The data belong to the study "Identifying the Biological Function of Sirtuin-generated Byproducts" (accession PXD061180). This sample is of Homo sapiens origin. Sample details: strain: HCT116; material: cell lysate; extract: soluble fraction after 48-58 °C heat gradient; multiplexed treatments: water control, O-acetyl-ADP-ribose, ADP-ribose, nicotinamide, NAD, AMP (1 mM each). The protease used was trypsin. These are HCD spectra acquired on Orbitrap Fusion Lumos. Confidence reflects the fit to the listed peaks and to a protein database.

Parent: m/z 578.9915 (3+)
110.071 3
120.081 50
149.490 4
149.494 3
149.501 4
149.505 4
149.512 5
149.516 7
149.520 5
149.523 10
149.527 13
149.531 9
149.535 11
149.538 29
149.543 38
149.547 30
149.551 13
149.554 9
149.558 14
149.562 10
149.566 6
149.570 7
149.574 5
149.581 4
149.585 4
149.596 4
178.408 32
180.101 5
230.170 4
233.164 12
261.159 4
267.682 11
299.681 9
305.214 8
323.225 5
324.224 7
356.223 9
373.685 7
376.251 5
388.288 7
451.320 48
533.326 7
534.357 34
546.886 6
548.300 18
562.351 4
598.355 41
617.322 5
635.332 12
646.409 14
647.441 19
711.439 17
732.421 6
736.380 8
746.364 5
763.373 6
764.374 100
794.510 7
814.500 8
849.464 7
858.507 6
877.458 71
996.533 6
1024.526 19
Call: (+304.21)-AGDSELFLM(+15.99)K(+304.21) (prob. 99%)
Modified residues: a TMTpro tag on the N-terminus, oxidation on M9 and a TMTpro tag on K10; Mass error: +0.4 ppm; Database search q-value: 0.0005; Species: Homo sapiens; Observed mass: 1733.953 Da; Peptide ends: one end was not made by the enzyme; Residues the ladder does not order: G2-D3
Identified fragments: y1 at 451.320, y2 at 598.355, y2++ at 299.681, y3 at 711.439, y3++ at 356.223, y4 at 858.507, b1 at 376.251, b3 at 548.300, b4 at 635.332, b5 at 764.374, b6 at 877.458, b7 at 1024.526, y2-CH4SO at 534.357, y2-CH4SO++ at 267.682, y3-CH4SO at 647.441, y3-CH4SO++ at 324.224, y4-CH4SO at 794.510, b4-H2O at 617.322, b5-H2O at 746.364, a5 at 736.380, a6 at 849.464, a7 at 996.533, LF-CO internal at 233.164, LF internal at 261.159, immonium F at 120.081, whole tag at 305.214